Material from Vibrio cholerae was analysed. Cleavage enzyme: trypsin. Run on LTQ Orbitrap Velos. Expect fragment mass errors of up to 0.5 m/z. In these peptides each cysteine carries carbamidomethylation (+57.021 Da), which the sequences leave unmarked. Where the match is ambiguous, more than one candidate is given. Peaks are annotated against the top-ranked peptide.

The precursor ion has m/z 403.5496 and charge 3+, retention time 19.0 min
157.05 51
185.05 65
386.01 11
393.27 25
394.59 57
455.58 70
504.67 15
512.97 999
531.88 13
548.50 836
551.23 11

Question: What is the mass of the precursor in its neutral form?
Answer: In daltons, 1207.627, from (m/z − 1.00728) × 3.

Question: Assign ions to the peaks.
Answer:
- 455.58: y7^2
- 512.97: y8^2 +D
- 548.50: y9^2 +A
- 185.05: b2 +LA
- 157.05: a2

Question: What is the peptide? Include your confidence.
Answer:
1) LADNMIKFEK, 99%

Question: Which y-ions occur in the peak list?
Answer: y7, y8 and y9.

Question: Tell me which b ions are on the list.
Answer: b2.

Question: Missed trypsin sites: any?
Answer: 1, on the C-terminal side of K7.